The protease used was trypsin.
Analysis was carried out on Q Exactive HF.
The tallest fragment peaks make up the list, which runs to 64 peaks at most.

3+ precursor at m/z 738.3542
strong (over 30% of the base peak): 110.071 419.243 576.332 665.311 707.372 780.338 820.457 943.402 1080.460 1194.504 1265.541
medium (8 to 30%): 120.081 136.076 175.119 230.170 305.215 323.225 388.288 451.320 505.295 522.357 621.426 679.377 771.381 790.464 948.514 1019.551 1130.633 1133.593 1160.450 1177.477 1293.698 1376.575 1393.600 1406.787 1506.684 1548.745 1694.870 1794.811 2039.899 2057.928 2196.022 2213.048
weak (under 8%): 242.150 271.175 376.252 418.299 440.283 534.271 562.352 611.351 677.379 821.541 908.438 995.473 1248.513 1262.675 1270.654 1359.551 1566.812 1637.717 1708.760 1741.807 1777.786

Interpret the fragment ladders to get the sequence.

Given a precursor m/z of 738.3542 and a charge of 3+, the neutral mass equals 2212.041 Da.

y ladder as read from the C-terminus, with water plus a proton (19.018) as the base:
y1 175.119: +156.101 = R
y3 419.243: +244.124 = a gap consistent with F + P, or L/I + M
y4 534.271: +115.028 = D
y5 665.311: +131.040 = M
y6 780.338: +115.027 = D
y7 943.402: +163.064 = Y
y8 1080.460: +137.058 = H
y9 1194.504: +114.044 = N
y10 1265.541: +71.037 = A
y11 1393.600: +128.059 = Q
y12 1506.684: +113.084 = L/I
y13 1637.717: +131.033 = M
y14 1708.760: +71.043 = A
Last y ion to whole peptide (MH+): 504.29 = a gap consistent with A + E, after taking off the terminal +304.21

Series: b; read from: N-terminus; start: a proton (1.007):
b1 376.252: +375.245 = A with the terminal +304.21
b2 505.295: +129.043 = E
b3 576.332: +71.037 = A
b4 707.372: +131.040 = M
b5 820.457: +113.085 = L/I
b6 948.514: +128.057 = Q
b7 1019.551: +71.037 = A
b8 1133.593: +114.042 = N
b9 1270.654: +137.061 = H
b11 1548.745: +278.091 = a gap consistent with D + Y, or F + M, or M + M(+15.99)
b13 1794.811: +246.066 = a gap consistent with D + M
MH+ minus water minus the last b ion: 400.23 = an unassigned stretch

So far the sequence reads (+304.21)-AEAMLQANHYDMD[244.124 Da]R, with masses in place of the unread parts. L = Leu or Ile.

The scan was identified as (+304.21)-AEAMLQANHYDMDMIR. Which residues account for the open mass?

The gap of 244.124 is MI, calculated 244.125.
Its calculated mass is 2212.040 Da, and the precursor gives 2212.041.

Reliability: 0.99
Peak assignments:
b4	707.372
y7	943.402
imm H	110.071
b3	576.332
b5	820.457
y8	1080.460
y6	780.338
y5	665.311
y3	419.243
y10	1265.541
y9	1194.504
y1	175.119
p	2213.048
b13	1794.811
y11-NH3	1376.575
y11	1393.600
b6	948.514
b2	505.295
b7	1019.551
b8	1133.593
tag ion	305.215
y12	1506.684
imm Y	136.076
y9-NH3	1177.477
a4	679.377
b11	1548.745
b13-NH3	1777.786
b1	376.252
b9	1270.654
y10-NH3	1248.513
internal LQ	242.150
y13	1637.717
y4	534.271
y2-NH3	271.175
y14	1708.760